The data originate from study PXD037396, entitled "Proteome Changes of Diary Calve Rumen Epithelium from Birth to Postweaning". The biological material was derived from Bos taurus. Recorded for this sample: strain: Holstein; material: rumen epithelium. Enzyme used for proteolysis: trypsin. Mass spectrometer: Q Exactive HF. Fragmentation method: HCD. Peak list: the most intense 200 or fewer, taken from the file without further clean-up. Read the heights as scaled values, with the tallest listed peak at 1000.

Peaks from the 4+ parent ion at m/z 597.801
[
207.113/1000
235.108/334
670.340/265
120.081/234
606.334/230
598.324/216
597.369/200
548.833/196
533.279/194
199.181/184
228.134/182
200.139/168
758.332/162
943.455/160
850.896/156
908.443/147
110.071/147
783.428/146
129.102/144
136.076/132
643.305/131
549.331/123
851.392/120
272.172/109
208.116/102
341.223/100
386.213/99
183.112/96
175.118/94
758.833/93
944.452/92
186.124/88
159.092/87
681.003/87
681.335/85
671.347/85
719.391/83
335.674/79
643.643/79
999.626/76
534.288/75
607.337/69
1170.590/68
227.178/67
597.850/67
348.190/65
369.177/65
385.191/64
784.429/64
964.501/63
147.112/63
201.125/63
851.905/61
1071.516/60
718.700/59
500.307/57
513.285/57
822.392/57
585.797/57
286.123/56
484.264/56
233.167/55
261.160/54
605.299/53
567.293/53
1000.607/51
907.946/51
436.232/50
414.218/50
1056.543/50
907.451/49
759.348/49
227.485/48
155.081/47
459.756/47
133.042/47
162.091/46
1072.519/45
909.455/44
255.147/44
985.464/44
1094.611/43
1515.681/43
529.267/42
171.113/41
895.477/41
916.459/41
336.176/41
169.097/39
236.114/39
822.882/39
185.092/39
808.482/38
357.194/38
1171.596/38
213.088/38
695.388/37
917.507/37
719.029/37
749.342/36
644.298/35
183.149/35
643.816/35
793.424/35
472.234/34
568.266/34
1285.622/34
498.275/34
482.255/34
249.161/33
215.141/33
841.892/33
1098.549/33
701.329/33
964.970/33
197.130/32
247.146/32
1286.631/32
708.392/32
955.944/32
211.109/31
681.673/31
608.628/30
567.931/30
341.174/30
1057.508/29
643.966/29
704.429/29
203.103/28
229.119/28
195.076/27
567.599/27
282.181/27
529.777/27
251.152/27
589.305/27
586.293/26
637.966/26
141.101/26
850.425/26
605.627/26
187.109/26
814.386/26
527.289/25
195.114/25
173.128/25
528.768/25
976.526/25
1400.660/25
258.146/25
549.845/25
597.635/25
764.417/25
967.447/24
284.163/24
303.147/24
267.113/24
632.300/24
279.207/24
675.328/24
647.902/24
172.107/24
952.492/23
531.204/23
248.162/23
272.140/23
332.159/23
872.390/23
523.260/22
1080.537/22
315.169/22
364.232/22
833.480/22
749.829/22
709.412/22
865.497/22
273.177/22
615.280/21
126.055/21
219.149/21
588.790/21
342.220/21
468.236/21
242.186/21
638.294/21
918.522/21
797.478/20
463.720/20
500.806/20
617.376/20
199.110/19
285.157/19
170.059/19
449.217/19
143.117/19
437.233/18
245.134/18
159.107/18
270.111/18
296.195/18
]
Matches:
- SFLLNLGKDDN[+0.9840]NLC[+57.0215]LHFNPR: 0.98
PTMs: deamidation on N11 and carbamidomethylation on C14 | Theoretical neutral mass: 2387.1692 Da | Stretches of unproven order: S1-F2, L4-N5
Assigned peaks: 175.118 is y1; 272.172 is y2; 386.213 is y3; 533.279 is y4; 670.340 is y5; 335.674 is y5^2+; 783.428 is y6; 943.455 is y7; 472.234 is y7^2+; 1056.543 is y8; 528.768 is y8^2+; 1170.590 is y9; 585.797 is y9^2+; 1285.622 is y10; 643.305 is y10^2+; 1400.660 is y11; 1515.681 is y12; 758.332 is y12^2+; 822.392 is y13^2+; 850.896 is y14^2+; 567.599 is y14^3+; 907.451 is y15^2+; 605.299 is y15^3+; 681.003 is y17^3+; 718.700 is y18^3+; 235.108 is b2; 348.190 is b3; 255.147 is y2-17; 463.720 is y7-17^2+; 749.342 is y12-18^2+; 749.829 is y12-17^2+; 841.892 is y14-18^2+; 955.944 is y16-17^2+; 1098.549 is b19-18^2+; 207.113 is a2; 143.117 is internal LG-28; 171.113 is internal LG; 186.124 is internal GK; 199.181 is internal LL-28; 200.139 is internal LN-28; 227.178 is internal LL; 228.134 is internal LN; 233.167 is internal FL-28; 251.152 is internal LH; 261.160 is internal FL; 285.157 is internal NLG; 110.071 is H immonium; 120.081 is F immonium; 133.042 is C(cam) immonium; 208.116 is a2 iso1; 236.114 is b2 iso1; 273.177 is y2 iso1; 336.176 is y5^2+ iso1; 567.931 is y14^3+ iso1; 568.266 is y14^3+ iso2; 586.293 is y9^2+ iso1; 671.347 is y5 iso1; 681.335 is y17^3+ iso1; 681.673 is y17^3+ iso2; 719.029 is y18^3+ iso1; 758.833 is y12^2+ iso1; 784.429 is y6 iso1; 851.392 is y14^2+ iso1; 907.946 is y15^2+ iso1; 944.452 is y7 iso1; 1171.596 is y9 iso1; 1286.631 is y10 iso1